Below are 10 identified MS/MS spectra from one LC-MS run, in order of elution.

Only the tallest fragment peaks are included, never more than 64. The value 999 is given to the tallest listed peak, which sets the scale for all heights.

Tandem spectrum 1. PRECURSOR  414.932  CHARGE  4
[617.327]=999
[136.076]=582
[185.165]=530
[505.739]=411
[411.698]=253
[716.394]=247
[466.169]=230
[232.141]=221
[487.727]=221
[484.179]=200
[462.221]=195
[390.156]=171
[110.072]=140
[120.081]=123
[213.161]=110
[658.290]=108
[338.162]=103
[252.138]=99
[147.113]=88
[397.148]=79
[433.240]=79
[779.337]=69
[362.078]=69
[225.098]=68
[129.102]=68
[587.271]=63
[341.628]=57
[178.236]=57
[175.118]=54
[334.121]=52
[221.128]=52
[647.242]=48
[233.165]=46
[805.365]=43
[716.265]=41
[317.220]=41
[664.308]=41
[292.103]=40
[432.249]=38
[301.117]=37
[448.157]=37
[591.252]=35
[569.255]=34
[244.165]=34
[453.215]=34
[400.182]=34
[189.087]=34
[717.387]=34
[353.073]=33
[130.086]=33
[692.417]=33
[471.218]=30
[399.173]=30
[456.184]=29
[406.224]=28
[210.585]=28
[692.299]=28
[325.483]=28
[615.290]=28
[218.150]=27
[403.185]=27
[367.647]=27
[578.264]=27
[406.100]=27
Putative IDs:
#1 HSDGSYSTFGDRDGR (very high, 99%)
Mods: none
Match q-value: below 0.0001
Labelled peaks: 110.072 -> H immonium, 120.081 -> F immonium, 136.076 -> Y immonium, 175.118 -> y1, 189.087 -> int(ST), 225.098 -> b2, 232.141 -> y2, 252.138 -> y4 2+, 338.162 -> y6 2+, 367.647 -> b7 2+, 397.148 -> b4, 403.185 -> y7-NH3 2+, 411.698 -> y7 2+, 453.215 -> y8-H2O 2+, 456.184 -> a5, 462.221 -> y8 2+, 466.169 -> b5-H2O, 484.179 -> b5, 505.739 -> y9 2+, 578.264 -> y10-H2O 2+, 587.271 -> y10 2+, 647.242 -> b6, 658.290 -> y6-NH3, 716.265 -> b7-H2O, 805.365 -> y7-NH3
Another precursor seems to contribute: LVGQDVAK, charge 2, m/z 415.24; its peaks: 147.113 -> y1, 213.161 -> b2, 218.150 -> y2, 317.220 -> y3, 432.249 -> y4, 617.327 -> y6, 716.394 -> y7

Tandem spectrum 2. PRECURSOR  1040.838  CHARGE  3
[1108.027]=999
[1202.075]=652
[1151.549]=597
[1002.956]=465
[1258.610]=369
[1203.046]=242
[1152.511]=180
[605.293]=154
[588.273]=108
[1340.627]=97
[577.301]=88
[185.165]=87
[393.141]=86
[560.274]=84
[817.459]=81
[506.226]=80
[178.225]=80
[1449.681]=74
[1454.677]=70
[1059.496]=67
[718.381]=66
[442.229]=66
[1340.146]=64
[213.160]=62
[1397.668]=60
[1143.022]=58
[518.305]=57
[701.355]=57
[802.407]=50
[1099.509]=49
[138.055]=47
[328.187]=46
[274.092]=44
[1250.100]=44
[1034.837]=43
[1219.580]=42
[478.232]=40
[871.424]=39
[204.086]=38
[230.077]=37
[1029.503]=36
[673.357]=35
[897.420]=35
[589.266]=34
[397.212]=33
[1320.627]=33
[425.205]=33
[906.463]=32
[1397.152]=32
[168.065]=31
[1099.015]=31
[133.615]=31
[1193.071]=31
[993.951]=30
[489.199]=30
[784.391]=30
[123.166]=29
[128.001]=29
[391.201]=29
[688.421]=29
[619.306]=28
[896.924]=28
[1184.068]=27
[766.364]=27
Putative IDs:
#1 VLDNYLTSPLPDEVDETSAEDEGISQRK (very high, 99%)
Mods: none
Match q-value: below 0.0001
Labelled peaks: 185.165 -> a2, 213.160 -> b2, 230.077 -> int(DN), 328.187 -> b3, 391.201 -> int(NYL), 393.141 -> int(DNY), 425.205 -> b4-NH3, 442.229 -> b4, 506.226 -> int(LDNY), 518.305 -> y4, 577.301 -> a5, 588.273 -> b5-NH3, 605.293 -> b5, 688.421 -> y6, 701.355 -> b6-NH3, 718.381 -> b6, 802.407 -> b7-NH3, 817.459 -> y7, 896.924 -> y16 2+, 897.420 -> y16 2+ 13C, 906.463 -> b8, 993.951 -> y18-H2O 2+, 1002.956 -> y18 2+, 1034.837 -> parent-H2O 3+, 1059.496 -> y19 2+, 1099.015 -> y20-H2O 2+, 1099.509 -> y20-NH3 2+, 1108.027 -> y20 2+, 1143.022 -> y21-NH3 2+, 1151.549 -> y21 2+, 1193.071 -> y22-H2O 2+, 1202.075 -> y22 2+, 1219.580 -> y11, 1250.100 -> y23-NH3 2+, 1258.610 -> y23 2+, 1320.627 -> y12, 1340.146 -> y24 2+, 1397.152 -> y25 2+, 1449.681 -> y13, 1454.677 -> y26 2+

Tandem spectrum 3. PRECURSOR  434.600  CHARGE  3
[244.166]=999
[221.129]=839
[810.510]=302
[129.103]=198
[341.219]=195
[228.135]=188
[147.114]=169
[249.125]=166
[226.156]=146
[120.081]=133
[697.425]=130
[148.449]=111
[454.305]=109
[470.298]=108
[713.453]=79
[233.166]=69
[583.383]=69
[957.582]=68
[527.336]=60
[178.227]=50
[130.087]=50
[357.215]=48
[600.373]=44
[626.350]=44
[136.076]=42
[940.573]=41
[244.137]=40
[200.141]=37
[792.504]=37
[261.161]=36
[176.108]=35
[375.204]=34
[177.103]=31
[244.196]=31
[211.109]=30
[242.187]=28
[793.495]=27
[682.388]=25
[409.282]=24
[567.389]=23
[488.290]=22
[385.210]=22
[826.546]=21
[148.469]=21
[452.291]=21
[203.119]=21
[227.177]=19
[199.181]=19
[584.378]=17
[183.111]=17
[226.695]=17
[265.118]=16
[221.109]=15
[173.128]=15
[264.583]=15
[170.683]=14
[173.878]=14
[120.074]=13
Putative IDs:
#1 TFLNILIKDPK (very high, 99%)
Mods: none
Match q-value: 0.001
Labelled peaks: 120.081 -> F immonium, 129.103 -> y1-H2O, 130.087 -> y1-NH3, 147.114 -> y1, 199.181 -> int(IL-CO), 200.141 -> int(LN-CO), 221.129 -> a2, 226.156 -> y2-H2O, 227.177 -> int(IL), 228.135 -> int(LN), 233.166 -> int(FL-CO), 242.187 -> int(IK), 244.166 -> y2, 249.125 -> b2, 261.161 -> int(FL), 341.219 -> int(LNI), 357.215 -> int(IKD), 375.204 -> int(FLN), 454.305 -> int(LNIL), 470.298 -> int(LIKD), 488.290 -> int(FLNI), 527.336 -> y9 2+, 600.373 -> y5, 713.453 -> y6, 826.546 -> y7, 940.573 -> y8

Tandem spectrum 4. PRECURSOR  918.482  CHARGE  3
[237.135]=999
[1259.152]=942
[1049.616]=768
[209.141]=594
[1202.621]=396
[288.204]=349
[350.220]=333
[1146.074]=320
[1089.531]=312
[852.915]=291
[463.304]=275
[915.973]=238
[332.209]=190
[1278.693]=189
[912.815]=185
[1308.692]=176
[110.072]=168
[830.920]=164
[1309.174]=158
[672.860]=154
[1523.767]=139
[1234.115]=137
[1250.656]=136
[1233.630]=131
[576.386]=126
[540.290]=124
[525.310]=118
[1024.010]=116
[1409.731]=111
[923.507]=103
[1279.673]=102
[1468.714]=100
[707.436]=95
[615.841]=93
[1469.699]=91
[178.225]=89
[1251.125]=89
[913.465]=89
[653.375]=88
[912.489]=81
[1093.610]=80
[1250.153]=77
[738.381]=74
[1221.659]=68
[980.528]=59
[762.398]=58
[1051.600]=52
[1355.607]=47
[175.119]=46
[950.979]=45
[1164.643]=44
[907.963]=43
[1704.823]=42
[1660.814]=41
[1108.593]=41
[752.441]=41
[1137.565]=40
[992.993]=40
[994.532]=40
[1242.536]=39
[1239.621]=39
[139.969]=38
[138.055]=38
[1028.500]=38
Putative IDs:
#1 HVIIIMTDGLHNMGGDPVTVIHDIR (very high, 99%)
Mods: none
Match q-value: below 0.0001
Labelled peaks: 110.072 -> H immonium, 175.119 -> y1, 209.141 -> a2, 237.135 -> b2, 288.204 -> y2, 332.209 -> b3-H2O, 350.220 -> b3, 463.304 -> b4, 525.310 -> y9 2+, 540.290 -> y4, 576.386 -> b5, 615.841 -> b11 2+, 653.375 -> y5, 672.860 -> b12 2+, 707.436 -> b6, 738.381 -> b13 2+, 752.441 -> y6, 762.398 -> y14 2+, 830.920 -> y15 2+, 852.915 -> b16 2+, 912.489 -> parent-H2O 3+, 912.815 -> parent-NH3 3+, 915.973 -> y17 2+, 923.507 -> b8, 950.979 -> b18 2+, 980.528 -> b9, 992.993 -> b19-NH3 2+, 1024.010 -> y19 2+, 1049.616 -> y9, 1089.531 -> y20 2+, 1093.610 -> b10, 1137.565 -> y21-NH3 2+, 1146.074 -> y21 2+, 1164.643 -> y10, 1202.621 -> y22 2+, 1221.659 -> y11, 1233.630 -> b23 2+, 1250.153 -> y23-H2O 2+, 1250.656 -> y23-NH3 2+, 1259.152 -> y23 2+, 1278.693 -> y12, 1308.692 -> y24 2+, 1409.731 -> y13, 1523.767 -> y14, 1660.814 -> y15, 1704.823 -> b16

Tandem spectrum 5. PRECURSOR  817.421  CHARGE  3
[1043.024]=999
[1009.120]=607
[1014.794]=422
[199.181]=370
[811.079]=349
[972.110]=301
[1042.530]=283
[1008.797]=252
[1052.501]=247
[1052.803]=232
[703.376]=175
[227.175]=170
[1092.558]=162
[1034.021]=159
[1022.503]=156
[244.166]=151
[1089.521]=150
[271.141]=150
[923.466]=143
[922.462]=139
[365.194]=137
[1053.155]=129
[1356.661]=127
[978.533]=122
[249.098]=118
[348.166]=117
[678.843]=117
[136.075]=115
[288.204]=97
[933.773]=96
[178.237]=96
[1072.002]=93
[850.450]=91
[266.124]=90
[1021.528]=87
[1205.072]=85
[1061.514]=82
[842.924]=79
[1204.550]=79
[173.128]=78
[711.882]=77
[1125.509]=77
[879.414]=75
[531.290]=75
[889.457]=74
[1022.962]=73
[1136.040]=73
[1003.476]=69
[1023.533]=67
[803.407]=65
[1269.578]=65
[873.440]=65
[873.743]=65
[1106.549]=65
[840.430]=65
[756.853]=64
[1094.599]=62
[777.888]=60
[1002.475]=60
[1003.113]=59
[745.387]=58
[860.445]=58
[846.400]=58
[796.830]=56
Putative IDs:
#1 GVNLPGTQVDLPGLSEQDVQDLR (high, 90%)
Mods: none
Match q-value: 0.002
Labelled peaks: 271.141 -> b3, 288.204 -> y2, 531.290 -> y4, 678.843 -> y12 2+, 745.387 -> y6, 873.440 -> y7, 1002.475 -> y8, 1003.476 -> y8 13C, 1034.021 -> y19 2+, 1089.521 -> y9, 1094.599 -> b11

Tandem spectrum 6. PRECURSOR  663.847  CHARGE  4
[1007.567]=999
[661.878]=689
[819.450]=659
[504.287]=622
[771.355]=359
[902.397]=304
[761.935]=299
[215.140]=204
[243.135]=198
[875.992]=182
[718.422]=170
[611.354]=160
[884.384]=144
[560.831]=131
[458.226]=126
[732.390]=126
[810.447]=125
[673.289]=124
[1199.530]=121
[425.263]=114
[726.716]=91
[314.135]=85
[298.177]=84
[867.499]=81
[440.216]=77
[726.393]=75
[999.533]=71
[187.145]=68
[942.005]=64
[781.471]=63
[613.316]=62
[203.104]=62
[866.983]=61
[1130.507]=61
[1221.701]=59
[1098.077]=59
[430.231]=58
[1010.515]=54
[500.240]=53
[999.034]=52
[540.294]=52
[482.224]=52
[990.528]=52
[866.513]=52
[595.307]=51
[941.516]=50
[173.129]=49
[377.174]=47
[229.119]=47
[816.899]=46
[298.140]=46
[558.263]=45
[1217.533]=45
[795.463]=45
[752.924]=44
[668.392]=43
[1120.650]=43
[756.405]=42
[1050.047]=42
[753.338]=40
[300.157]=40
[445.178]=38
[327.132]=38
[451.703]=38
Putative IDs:
#1 LEGSAPTDMLDSLTTIPELKDHLR (very high, 99%)
Mods: none
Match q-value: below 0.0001
Labelled peaks: 203.104 -> int(TT), 215.140 -> a2, 229.119 -> int(LD), 243.135 -> b2, 300.157 -> b3, 314.135 -> int(PTD), 425.263 -> y3, 430.231 -> a5, 440.216 -> b5-H2O, 445.178 -> int(PTDM), 458.226 -> b5, 504.287 -> y8 2+, 540.294 -> y4, 558.263 -> int(PTDML), 560.831 -> y9 2+, 611.354 -> y10 2+, 661.878 -> y11 2+, 668.392 -> y5, 673.289 -> int(PTDMLD), 718.422 -> y12 2+, 732.390 -> y19 3+, 752.924 -> y13-H2O 2+, 753.338 -> b8-H2O, 761.935 -> y13 2+, 771.355 -> b8, 781.471 -> y6, 810.447 -> y14-H2O 2+, 819.450 -> y14 2+, 866.983 -> y15-H2O 2+, 875.992 -> y15 2+, 884.384 -> b9-H2O, 902.397 -> b9, 941.516 -> y16 2+, 999.034 -> y17 2+, 999.533 -> y17 2+ 13C, 1007.567 -> y8, 1098.077 -> y19 2+, 1120.650 -> y9, 1130.507 -> b11, 1199.530 -> b12-H2O, 1217.533 -> b12, 1221.701 -> y10

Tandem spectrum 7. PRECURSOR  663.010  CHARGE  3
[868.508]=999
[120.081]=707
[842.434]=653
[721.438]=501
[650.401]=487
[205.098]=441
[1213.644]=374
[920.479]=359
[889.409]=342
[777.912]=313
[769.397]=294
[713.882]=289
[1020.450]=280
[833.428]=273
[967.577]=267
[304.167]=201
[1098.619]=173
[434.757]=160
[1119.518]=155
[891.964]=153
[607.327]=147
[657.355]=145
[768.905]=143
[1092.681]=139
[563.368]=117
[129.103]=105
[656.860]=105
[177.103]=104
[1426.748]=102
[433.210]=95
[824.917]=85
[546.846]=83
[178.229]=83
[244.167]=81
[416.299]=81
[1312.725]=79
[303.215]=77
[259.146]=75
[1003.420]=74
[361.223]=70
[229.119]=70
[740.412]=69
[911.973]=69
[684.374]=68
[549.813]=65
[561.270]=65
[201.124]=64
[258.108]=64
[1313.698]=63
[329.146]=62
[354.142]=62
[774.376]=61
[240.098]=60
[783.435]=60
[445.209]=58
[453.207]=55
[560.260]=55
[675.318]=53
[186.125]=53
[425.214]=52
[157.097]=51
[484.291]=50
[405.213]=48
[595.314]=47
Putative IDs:
#1 FGVEQNVDMVFASFIRK (very high, 99%)
Mods: none
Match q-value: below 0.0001
Labelled peaks: 120.081 -> F immonium, 129.103 -> y1-H2O, 157.097 -> int(GV), 177.103 -> a2, 201.124 -> int(VE-CO), 205.098 -> b2, 229.119 -> int(VE), 240.098 -> int(EQ-H2O), 258.108 -> int(EQ), 303.215 -> y2, 304.167 -> b3, 329.146 -> int(NVD), 361.223 -> y6 2+, 405.213 -> a4, 416.299 -> y3, 433.210 -> b4, 434.757 -> y7 2+, 484.291 -> y8 2+, 549.813 -> y9 2+, 561.270 -> b5, 563.368 -> y4, 607.327 -> y10 2+, 650.401 -> y5, 656.860 -> y11 2+, 675.318 -> b6, 713.882 -> y12 2+, 721.438 -> y6, 768.905 -> y13-H2O 2+, 769.397 -> y13-NH3 2+, 774.376 -> b7, 777.912 -> y13 2+, 833.428 -> y14-H2O 2+, 842.434 -> y14 2+, 868.508 -> y7, 889.409 -> b8, 891.964 -> y15 2+, 911.973 -> y16-NH3 2+, 920.479 -> y16 2+, 967.577 -> y8, 1003.420 -> b9-NH3, 1020.450 -> b9, 1098.619 -> y9, 1119.518 -> b10, 1213.644 -> y10, 1312.725 -> y11, 1426.748 -> y12

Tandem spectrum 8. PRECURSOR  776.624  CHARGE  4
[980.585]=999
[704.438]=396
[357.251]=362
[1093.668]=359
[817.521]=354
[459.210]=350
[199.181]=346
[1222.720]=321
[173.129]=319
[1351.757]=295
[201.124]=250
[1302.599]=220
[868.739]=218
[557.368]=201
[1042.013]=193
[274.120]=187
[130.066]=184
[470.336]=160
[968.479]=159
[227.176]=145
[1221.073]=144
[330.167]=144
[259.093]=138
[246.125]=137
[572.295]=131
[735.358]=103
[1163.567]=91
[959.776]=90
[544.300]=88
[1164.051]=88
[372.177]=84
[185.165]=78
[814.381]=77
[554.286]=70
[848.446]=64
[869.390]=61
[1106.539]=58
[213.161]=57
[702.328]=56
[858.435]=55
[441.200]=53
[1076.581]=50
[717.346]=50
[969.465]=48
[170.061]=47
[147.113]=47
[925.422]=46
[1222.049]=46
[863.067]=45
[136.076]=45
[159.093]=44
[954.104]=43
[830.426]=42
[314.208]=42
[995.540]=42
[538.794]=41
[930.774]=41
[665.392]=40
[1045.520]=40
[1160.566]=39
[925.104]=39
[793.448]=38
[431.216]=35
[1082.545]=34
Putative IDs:
#1 LISWYDNEFGYSNRVVDLMVHMASKE (high, 90%)
Mods: none
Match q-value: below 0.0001
Labelled peaks: 136.076 -> Y immonium, 159.093 -> W immonium, 199.181 -> a2, 227.176 -> b2, 314.208 -> b3, 702.328 -> y6, 814.381 -> y21 3+, 858.435 -> y15 2+, 868.739 -> y22 3+, 930.774 -> y23 3+, 959.776 -> y24 3+, 968.479 -> y17 2+, 1042.013 -> y18 2+, 1045.520 -> y9, 1106.539 -> y19 2+, 1163.567 -> y20 2+, 1221.073 -> y21 2+, 1302.599 -> y22 2+
Another precursor seems to contribute: SLEEIYLFSLPIK, charge 2, m/z 776.44; its peaks: 147.113 -> y1, 201.124 -> b2, 330.167 -> b3, 357.251 -> y3, 459.210 -> b4, 470.336 -> y4, 557.368 -> y5, 572.295 -> b5, 704.438 -> y6, 735.358 -> b6, 817.521 -> y7, 848.446 -> b7, 980.585 -> y8, 1082.545 -> b9, 1093.668 -> y9, 1222.720 -> y10, 1351.757 -> y11

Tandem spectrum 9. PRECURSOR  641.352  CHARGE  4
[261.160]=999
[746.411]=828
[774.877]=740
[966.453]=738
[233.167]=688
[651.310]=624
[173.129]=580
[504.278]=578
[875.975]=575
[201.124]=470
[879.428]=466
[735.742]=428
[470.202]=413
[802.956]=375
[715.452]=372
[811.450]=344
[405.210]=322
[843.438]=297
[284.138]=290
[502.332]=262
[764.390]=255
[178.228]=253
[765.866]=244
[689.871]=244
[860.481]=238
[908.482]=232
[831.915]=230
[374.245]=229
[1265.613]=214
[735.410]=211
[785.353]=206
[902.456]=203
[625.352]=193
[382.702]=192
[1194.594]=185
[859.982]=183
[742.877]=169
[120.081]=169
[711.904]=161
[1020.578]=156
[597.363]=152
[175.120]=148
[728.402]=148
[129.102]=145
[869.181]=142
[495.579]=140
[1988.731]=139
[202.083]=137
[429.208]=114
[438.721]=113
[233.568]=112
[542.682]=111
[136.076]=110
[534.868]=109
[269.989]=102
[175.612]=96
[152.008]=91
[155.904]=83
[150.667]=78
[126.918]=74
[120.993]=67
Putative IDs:
#1 TVASPGVTVEEAVEHIDIGGVTLLR (high, 90%)
Mods: none
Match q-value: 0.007
Labelled peaks: 173.129 -> a2, 175.120 -> y1, 201.124 -> b2, 502.332 -> y4, 597.363 -> y11 2+, 715.452 -> y7, 735.410 -> y21 3+, 735.742 -> y21 3+ 13C, 811.450 -> y15 2+, 875.975 -> y16 2+

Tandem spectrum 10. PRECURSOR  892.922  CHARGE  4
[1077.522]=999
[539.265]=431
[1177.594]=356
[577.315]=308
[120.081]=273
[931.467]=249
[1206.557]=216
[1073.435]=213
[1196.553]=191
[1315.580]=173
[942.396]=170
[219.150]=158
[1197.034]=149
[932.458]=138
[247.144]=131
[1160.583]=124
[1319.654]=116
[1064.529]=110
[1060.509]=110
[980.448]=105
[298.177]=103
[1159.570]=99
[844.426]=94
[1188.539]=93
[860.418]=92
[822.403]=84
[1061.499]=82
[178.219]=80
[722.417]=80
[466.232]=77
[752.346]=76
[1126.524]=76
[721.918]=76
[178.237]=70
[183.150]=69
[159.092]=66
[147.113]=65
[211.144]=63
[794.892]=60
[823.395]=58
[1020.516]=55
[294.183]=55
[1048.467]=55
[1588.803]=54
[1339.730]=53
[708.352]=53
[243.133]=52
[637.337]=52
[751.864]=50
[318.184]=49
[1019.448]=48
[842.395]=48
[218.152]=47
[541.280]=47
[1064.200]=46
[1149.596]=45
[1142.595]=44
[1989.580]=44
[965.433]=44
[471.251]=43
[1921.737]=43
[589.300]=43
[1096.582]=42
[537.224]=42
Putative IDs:
#1 IGYNPDTVAFVPISGWNGDDMLEPSANMPWFK (high, 90%)
Mods: none
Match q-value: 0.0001
Labelled peaks: 120.081 -> F immonium, 147.113 -> y1, 159.092 -> W immonium, 183.150 -> int(PI-CO), 211.144 -> int(PI), 219.150 -> int(FV-CO), 243.133 -> int(LE), 247.144 -> int(FV), 294.183 -> y2, 298.177 -> int(PIS), 318.184 -> int(VAF), 539.265 -> y9 2+, 541.280 -> int(PISGW), 577.315 -> y4, 708.352 -> y5, 822.403 -> y6, 842.395 -> b8-H2O, 860.418 -> b8, 931.467 -> b9, 980.448 -> y8, 1019.448 -> y17 2+, 1060.509 -> b10-H2O, 1061.499 -> b10-NH3, 1077.522 -> y9, 1149.596 -> a11, 1159.570 -> b11-H2O, 1160.583 -> b11-NH3, 1177.594 -> b11, 1188.539 -> y10-H2O, 1196.553 -> y21 2+, 1206.557 -> y10, 1319.654 -> y11

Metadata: Cleaved with trypsin. Tandem mass spectra were obtained on Orbitrap Fusion Lumos by means of HCD fragmentation.